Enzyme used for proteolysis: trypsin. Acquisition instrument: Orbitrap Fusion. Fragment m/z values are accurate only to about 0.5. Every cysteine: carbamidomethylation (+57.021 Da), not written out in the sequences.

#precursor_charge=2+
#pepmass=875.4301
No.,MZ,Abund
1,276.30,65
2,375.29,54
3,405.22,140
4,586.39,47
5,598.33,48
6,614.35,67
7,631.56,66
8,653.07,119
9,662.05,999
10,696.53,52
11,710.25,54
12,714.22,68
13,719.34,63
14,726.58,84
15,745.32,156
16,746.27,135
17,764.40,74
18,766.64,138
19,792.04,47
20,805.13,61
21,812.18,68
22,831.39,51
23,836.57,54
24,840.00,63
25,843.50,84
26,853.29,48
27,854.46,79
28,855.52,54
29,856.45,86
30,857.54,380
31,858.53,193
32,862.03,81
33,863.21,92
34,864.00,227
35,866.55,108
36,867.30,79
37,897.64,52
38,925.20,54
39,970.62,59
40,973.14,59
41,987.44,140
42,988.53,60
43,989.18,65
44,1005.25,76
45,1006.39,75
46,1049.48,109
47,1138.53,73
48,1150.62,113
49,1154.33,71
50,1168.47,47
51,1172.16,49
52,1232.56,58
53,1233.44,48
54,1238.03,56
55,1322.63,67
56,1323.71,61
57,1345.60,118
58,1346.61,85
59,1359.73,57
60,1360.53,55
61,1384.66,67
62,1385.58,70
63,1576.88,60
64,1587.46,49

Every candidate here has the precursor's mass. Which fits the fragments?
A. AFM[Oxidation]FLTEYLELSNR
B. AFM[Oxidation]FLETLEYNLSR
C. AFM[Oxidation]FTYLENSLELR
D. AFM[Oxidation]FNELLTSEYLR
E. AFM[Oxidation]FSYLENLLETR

Choice E, AFM[Oxidation]FSYLENLLETR. The counts of b and y ions that match are 5 for A, 6 for B, 6 for C, 4 for D and 13 for E.

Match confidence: 0.99
Peak annotations: y3 405.22; y5-NH3 614.35; y6 or b6-H2O 745.32; y12²⁺ 766.64; y13²⁺ 840.00; y7-H2O 856.45; y7-NH3 857.54; y7-NH3 13C 858.53; parent-H2O²⁺ 866.55; y8 987.44; y8 13C 988.53; b8 1005.25; y9 1150.62; b10 1232.56; b10 13C 1233.44; b11 1345.60; b11 13C 1346.61; y11 1384.66; y11 13C 1385.58